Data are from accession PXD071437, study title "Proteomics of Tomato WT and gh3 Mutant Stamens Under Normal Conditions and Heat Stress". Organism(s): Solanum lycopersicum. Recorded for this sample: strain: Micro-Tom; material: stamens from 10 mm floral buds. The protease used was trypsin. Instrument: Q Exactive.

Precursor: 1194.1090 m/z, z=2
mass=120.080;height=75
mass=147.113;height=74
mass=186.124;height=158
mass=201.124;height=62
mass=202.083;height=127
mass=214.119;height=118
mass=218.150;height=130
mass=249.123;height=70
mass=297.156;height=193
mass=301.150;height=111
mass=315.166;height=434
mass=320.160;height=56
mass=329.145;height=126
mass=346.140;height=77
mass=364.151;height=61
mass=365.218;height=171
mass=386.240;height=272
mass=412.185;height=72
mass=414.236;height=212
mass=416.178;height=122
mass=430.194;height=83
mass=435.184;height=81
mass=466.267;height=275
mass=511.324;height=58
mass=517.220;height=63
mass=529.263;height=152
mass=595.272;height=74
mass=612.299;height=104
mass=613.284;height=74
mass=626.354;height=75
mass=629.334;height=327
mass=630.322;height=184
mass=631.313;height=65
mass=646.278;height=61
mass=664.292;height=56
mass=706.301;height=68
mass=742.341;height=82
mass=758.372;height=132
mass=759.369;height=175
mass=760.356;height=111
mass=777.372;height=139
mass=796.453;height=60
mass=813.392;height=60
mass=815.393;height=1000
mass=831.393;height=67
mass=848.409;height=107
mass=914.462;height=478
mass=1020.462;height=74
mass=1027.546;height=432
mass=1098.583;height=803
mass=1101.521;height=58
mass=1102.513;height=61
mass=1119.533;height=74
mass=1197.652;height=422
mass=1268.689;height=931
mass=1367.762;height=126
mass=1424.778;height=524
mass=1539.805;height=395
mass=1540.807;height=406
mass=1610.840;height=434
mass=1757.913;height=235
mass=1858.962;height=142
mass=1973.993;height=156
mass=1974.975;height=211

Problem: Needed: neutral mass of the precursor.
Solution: Result 2386.203 Da; calc: (m/z − 1.00728) × 2.

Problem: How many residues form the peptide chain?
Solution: Length: 23 residues.

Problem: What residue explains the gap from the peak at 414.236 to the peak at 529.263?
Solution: For a gap of 115.027, the match is aspartate (D), with residue mass 115.027.

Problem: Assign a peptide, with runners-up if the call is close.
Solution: LSNVDTFADGVAVALVGEYTFAK
Conf.: almost certain

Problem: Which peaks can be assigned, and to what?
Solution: 120.080 (immonium F) | 147.113 (y_1) | 186.124 (internal-NV-CO) | 201.124 (b_2) | 202.083 (internal-SN) | 214.119 (internal-NV) | 218.150 (y_2) | 249.123 (internal-TF) | 297.156 (b_3-H2O) | 301.150 (internal-SNV) | 315.166 (b_3) | 320.160 (internal-TFA) | 329.145 (internal-NVD) | 346.140 (internal-DTF-H2O) | 364.151 (internal-DTF) | 365.218 (y_3) | 386.240 (a_4) | 412.185 (internal-YTF) | 414.236 (b_4) | 416.178 (internal-SNVD) | 430.194 (internal-NVDT) | 435.184 (internal-DTFA) | 466.267 (y_4) | 529.263 (b_5) | 612.299 (b_6-H2O) | 613.284 (b_6-NH3) | 629.334 (y_5) | 758.372 (y_6) | 759.369 (b_7-H2O) | 760.356 (b_7-NH3) | 777.372 (b_7) | 815.393 (y_7) | 831.393 (b_8-NH3) | 848.409 (b_8) | 914.462 (y_8) | 1020.462 (b_10) | 1027.546 (y_9) | 1098.583 (y_10) | 1101.521 (b_11-H2O) | 1102.513 (b_11-NH3) | 1119.533 (b_11) | 1197.652 (y_11) | 1268.689 (y_12) | 1367.762 (y_13) | 1424.778 (y_14) | 1539.805 (y_15) | 1540.807 (y_15 isotope) | 1610.840 (y_16) | 1757.913 (y_17) | 1858.962 (y_18) | 1973.993 (y_19)